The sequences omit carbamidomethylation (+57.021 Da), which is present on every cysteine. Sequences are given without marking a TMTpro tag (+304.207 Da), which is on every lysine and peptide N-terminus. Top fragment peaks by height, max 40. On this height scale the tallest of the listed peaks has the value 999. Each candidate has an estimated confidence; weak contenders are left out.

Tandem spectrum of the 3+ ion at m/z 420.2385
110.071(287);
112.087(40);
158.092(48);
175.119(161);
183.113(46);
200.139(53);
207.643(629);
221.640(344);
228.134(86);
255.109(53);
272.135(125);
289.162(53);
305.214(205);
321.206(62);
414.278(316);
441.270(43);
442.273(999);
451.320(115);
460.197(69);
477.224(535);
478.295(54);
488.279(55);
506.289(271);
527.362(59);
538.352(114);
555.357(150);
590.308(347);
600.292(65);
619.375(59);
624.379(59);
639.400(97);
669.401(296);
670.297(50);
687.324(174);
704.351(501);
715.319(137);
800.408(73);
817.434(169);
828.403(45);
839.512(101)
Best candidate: HLNLGMNR - 99%
Modifications: only the fixed ones; Chemical formula: C47[13C]7H92N16[15N]2O14S; Explained intensity: 73%; Measured neutral mass: 1257.694 Da; Order taken from the database: none
Assignments:
y1 175.12
y2 289.16
y4 477.22
y5 590.31
y6 704.35
y7 817.43
b1 442.27
b1++ 221.64
b2 555.36
b3 669.40
b5 839.51
y1-NH3 158.09
y2-NH3 272.14
y4-NH3 460.20
y6-NH3 687.32
y7-NH3 800.41
a1 414.28
a2 527.36
internal LN-CO 200.14
internal LN 228.13
imm H 110.07
imm R-NH3 112.09
tag ion 305.21

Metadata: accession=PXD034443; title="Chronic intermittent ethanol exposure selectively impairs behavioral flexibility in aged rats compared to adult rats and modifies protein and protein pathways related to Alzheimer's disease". The sample derives from Rattus norvegicus. Experimental condition: material: hippocampus; time: aged (70 weeks old at start); tmt mix: ethanol gavage and water gavage rats; fraction: 10. The peptides result from digestion with trypsin. Acquisition was done on Q Exactive HF.